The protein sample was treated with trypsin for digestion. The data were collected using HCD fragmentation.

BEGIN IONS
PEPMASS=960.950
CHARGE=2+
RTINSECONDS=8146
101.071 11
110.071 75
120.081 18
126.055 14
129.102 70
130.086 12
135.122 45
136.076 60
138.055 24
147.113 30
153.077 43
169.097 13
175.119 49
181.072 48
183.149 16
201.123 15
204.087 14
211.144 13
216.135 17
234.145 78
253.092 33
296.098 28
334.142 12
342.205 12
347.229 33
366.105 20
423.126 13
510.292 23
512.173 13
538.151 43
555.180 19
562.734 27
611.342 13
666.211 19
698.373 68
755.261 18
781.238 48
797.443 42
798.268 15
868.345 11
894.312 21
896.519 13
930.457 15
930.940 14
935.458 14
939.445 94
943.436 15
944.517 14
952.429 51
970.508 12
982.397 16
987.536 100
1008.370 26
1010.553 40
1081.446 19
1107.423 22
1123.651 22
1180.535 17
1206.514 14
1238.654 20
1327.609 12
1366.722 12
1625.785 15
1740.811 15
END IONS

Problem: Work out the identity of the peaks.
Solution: y1 +K 147.113; y2 +S 234.145; y3 +I 347.229; y4 +Y 510.292; y5 +T 611.342; y6 +S 698.373; y7 +V 797.443; y8 +V 896.519; y9 +N 1010.553; y10 +I 1123.651; y11 +D 1238.654; y12 +Q 1366.722; y15 +SGD 1625.785; y16 +D 1740.811; b1 +[+43.0058]-H 181.072; b2 +D 296.098; b5 +SGD 555.180; b7 +QD 798.268; b10 2+ +INV 562.734; y1-H2O 129.102; y1-NH3 130.086; y2-H2O 216.135; b6-NH3 666.211; b7-NH3 781.238; b8-NH3 894.312; b9-NH3 1008.370; b10-NH3 1107.423; b11-NH3 1206.514; a1 153.077; precursor-NH3 2+ 952.429; int. IS 201.123; Q immonium 101.071; H immonium 110.071; Y immonium 136.076

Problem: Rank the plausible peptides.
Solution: [+43.0058]-HDSGDQDINVVSTYISK
Confidence in the match: 99%

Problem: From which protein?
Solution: 5'-nucleotidase (NT5E, P21589), residues 518 to 534.